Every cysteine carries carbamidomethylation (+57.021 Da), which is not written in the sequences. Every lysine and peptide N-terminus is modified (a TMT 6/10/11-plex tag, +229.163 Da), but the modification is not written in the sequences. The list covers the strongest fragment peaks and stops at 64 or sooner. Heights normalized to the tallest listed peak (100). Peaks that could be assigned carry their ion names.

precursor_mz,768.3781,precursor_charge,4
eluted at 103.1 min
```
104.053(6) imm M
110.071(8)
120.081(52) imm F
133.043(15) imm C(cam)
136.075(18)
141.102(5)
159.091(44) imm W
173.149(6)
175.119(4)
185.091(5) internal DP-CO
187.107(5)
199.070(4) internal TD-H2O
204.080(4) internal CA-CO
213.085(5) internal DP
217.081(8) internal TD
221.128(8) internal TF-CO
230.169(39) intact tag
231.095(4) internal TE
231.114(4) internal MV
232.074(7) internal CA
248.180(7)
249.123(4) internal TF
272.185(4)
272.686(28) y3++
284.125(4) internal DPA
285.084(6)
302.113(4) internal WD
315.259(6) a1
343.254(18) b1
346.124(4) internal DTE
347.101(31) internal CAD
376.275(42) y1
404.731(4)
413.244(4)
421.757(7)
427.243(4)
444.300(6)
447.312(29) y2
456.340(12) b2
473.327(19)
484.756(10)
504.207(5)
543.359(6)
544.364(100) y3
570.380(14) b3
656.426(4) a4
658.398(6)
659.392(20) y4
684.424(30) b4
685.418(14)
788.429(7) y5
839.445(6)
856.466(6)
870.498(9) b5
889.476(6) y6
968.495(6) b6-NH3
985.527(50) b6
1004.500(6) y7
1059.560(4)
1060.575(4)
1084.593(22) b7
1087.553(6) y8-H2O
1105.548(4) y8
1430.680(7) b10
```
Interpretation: LLNNWDVCADMVGTFTDTEDPAK
Match probability: 0.99
PTMs: only the fixed ones
Elemental formula: C128[13C]8H210N30[15N]2O44S2
Share of listed intensity explained: 80%
Cleavages seen: 16 of 22
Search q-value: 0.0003
Protein: Retinol-binding protein 4 (RBP4, P18902)
Position in protein: 63-85
Species: Bos taurus
Order not fixed by the main ion series: C8-D10, M11-F15

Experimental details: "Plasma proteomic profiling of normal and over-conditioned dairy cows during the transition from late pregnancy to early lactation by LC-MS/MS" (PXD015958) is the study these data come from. The origin of the sample is Bos taurus. Recorded for this sample: strain: Holstein; material: blood plasma. Peptides were generated by digestion with trypsin. MS instrument: Q Exactive Plus.